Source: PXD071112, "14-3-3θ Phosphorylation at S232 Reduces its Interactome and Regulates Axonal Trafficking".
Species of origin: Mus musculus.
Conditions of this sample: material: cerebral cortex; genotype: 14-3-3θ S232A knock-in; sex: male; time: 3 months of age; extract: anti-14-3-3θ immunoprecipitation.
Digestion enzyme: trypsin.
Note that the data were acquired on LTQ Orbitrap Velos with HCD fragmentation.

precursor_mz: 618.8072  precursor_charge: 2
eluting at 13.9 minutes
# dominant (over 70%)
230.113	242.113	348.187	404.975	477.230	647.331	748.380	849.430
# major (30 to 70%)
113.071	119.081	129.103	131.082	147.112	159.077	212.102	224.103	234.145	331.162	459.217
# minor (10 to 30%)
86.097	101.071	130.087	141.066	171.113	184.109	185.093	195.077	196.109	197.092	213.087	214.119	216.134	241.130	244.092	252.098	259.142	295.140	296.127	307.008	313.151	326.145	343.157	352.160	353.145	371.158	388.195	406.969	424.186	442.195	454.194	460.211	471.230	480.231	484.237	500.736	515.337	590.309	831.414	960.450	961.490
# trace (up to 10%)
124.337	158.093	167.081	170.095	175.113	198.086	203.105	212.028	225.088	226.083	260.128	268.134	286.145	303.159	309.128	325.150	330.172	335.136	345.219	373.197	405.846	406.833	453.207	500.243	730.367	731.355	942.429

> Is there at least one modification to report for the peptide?
No.

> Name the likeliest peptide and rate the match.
{"GTTQTTGIENSK": "99%"}

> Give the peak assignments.
  147.112 y1
  234.145 y2
  348.187 y3
  477.230 y4
  590.309 y5
  647.331 y6
  748.380 y7
  849.430 y8
  159.077 b2
  260.128 b3
  129.103 y1-H2O
  130.087 y1-NH3
  216.134 y2-H2O
  330.172 y3-H2O
  331.162 y3-NH3
  459.217 y4-H2O
  460.211 y4-NH3
  730.367 y7-H2O
  731.355 y7-NH3
  831.414 y8-H2O
  960.450 y9-NH3
  141.066 b2-H2O
  242.113 b3-H2O
  371.158 b4-NH3
  131.082 a2
  171.113 int. GI
  212.102 int. TQ-H2O
  226.083 int. EN-H2O
  230.113 int. TQ
  244.092 int. EN
  86.097 imm. L/I
  101.071 imm. Q

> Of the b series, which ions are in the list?
b2 and b3.